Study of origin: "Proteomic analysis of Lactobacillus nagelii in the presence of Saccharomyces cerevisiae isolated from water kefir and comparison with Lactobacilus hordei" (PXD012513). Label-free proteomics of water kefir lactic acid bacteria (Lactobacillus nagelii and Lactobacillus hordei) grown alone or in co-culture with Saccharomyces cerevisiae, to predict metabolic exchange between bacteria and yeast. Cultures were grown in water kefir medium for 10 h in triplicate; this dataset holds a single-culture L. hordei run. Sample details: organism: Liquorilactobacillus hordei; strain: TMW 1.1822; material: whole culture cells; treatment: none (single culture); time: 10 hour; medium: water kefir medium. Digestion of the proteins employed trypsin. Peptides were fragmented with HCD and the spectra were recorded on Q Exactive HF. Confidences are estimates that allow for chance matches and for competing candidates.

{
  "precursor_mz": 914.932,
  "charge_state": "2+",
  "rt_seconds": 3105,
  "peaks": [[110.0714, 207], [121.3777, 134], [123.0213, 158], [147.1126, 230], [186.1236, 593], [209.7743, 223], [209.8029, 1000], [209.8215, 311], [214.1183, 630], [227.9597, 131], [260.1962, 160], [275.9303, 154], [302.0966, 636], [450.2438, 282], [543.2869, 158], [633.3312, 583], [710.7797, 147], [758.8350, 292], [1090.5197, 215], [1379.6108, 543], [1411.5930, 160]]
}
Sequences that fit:
1) NVVHSSDGVETAEDEIK (probable, 90%)
Molecular formula: C75H121N21O32; Calculated mass: 1827.8487 Da; Share of listed intensity explained: 45%; Cleavages seen: 6 of 16; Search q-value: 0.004; Source protein: Nucleoside diphosphate kinase (BSQ49_05360, A0A3Q8CSQ7); Protein's organism: Liquorilactobacillus hordei
Peak annotations: imm. H at 110.0714; y1 at 147.1126; a2 at 186.1236; b2 at 214.1183; y2 at 260.1962; b4 at 450.2438; y14²⁺ at 758.8350; y10 at 1090.5197; y13 at 1379.6108